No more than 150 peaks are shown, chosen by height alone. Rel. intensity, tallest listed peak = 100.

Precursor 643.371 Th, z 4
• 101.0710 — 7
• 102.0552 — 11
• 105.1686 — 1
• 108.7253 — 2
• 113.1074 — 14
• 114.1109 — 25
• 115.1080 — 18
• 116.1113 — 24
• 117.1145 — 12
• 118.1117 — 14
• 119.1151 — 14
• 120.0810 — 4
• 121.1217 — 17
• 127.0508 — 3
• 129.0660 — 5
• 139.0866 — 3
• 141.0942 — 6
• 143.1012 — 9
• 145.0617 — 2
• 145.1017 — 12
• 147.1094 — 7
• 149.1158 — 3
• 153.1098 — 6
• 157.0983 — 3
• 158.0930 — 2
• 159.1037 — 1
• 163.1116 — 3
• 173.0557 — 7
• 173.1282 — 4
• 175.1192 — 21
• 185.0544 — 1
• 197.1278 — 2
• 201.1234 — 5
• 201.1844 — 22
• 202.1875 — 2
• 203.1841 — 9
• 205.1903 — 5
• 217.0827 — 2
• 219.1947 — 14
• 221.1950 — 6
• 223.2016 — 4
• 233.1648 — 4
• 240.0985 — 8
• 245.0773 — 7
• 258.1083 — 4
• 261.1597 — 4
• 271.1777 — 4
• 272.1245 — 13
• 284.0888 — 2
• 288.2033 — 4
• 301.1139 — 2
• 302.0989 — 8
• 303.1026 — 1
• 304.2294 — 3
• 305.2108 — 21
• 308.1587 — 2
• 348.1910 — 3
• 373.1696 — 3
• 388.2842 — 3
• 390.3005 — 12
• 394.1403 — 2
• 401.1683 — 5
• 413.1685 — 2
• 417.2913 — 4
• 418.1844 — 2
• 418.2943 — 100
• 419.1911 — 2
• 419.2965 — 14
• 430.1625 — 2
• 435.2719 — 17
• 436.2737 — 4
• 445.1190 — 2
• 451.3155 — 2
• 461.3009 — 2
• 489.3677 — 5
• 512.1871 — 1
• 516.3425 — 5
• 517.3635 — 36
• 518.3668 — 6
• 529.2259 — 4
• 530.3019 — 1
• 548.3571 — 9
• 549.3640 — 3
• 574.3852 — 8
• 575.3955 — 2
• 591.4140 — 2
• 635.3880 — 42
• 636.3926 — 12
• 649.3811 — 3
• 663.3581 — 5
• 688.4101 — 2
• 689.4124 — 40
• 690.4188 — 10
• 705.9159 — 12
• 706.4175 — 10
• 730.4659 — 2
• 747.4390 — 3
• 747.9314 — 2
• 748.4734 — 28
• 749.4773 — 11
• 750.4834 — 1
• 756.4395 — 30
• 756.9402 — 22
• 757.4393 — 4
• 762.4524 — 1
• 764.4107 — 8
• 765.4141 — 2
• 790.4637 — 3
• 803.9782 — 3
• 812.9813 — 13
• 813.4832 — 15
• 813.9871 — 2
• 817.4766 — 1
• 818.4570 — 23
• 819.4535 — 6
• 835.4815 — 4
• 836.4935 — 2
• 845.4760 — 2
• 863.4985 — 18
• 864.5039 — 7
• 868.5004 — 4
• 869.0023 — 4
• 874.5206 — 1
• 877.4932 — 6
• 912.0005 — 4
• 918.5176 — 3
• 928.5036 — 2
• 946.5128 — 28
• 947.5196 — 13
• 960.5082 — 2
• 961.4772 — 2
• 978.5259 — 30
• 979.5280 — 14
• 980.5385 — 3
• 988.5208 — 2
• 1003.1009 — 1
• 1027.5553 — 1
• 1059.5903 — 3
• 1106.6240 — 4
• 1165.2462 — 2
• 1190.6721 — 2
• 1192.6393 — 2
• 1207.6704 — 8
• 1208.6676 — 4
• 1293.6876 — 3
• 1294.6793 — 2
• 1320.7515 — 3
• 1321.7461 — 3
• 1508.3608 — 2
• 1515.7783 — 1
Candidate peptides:
1. (+304.21)-IVGDEQLTK(+304.21)DDISIFLR	0.99
Modifications: an iTRAQ 8-plex tag on the N-terminus and an iTRAQ 8-plex tag on K9
Theoretical neutral mass: 2569.4577 Da
Matched intensity: 80%
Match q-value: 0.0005
Protein: Ataxin-10 (Atxn10, Q9ER24)
Location: 254-270
Neutral mass: 2569.455 Da
Explained peaks:
101.0710: imm Q
102.0552: imm E
113.1074: tag reporter
114.1109: tag reporter
115.1080: tag reporter
116.1113: tag reporter
117.1145: tag reporter
118.1117: tag reporter
119.1151: tag reporter
121.1217: tag reporter
145.0617: internal-GD-CO
157.0983: internal-VG
158.0930: y1-NH3+
173.0557: internal-GD
173.1282: internal-IS-CO
175.1192: y1+
201.1234: internal-IS
217.0827: internal-DE-CO
233.1648: internal-IF-CO
240.0985: internal-EQ-H2O
245.0773: internal-DE
258.1083: internal-EQ
261.1597: internal-IF
271.1777: y2-NH3+
272.1245: internal-VGD
284.0888: internal-GDE-H2O
288.2033: y2+
302.0989: internal-GDE
303.1026: internal-GDE isotope
305.2108: whole tag
348.1910: internal-SIF
390.3005: a1+
401.1683: internal-VGDE
418.2943: b1+
419.2965: b1+ isotope
430.1625: internal-GDEQ
435.2719: y3+
436.2737: y3+ isotope
489.3677: a2+
517.3635: b2+
518.3668: b2+ isotope
548.3571: y4+
549.3640: y4+ isotope
574.3852: b3+
575.3955: b3+ isotope
635.3880: y5+
636.3926: y5+ isotope
649.3811: internal-TK(+304.21)D
663.3581: internal-K(+304.21)DD
689.4124: b4+
690.4188: b4+ isotope
705.9159: y9++
706.4175: y9++ isotope
730.4659: y6-H2O+
747.4390: y10-H2O++
747.9314: y10-NH3++
748.4734: y6+
749.4773: y6+ isotope
750.4834: y6+ 2nd isotope
756.4395: y10++
756.9402: y10++ isotope
757.4393: y10++ 2nd isotope
764.4107: internal-TK(+304.21)DD
765.4141: internal-TK(+304.21)DD isotope
790.4637: a5+
803.9782: y11-H2O++
812.9813: y11++
813.4832: y11++ isotope
813.9871: y11++ 2nd isotope
818.4570: b5+
819.4535: b5+ isotope
863.4985: y7+
864.5039: y7+ isotope
868.5004: y12-NH3++
869.0023: y12-NH3++ isotope
912.0005: b11++
918.5176: a6+
928.5036: b6-H2O+
946.5128: b6+
947.5196: b6+ isotope
960.5082: y8-H2O+
978.5259: y8+
979.5280: y8+ isotope
980.5385: y8+ 2nd isotope
1027.5553: y15++
1059.5903: b7+

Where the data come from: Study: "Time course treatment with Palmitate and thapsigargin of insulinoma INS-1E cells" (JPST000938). Organism: Rattus rattus. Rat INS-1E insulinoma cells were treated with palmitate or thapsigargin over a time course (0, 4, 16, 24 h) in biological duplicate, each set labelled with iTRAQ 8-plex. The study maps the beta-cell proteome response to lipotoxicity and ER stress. The sample: material: INS-1E insulinoma cells; strain: INS-1E. Proteins were subjected to digestion with trypsin. Run on LTQ Orbitrap Velos, fragmented with HCD.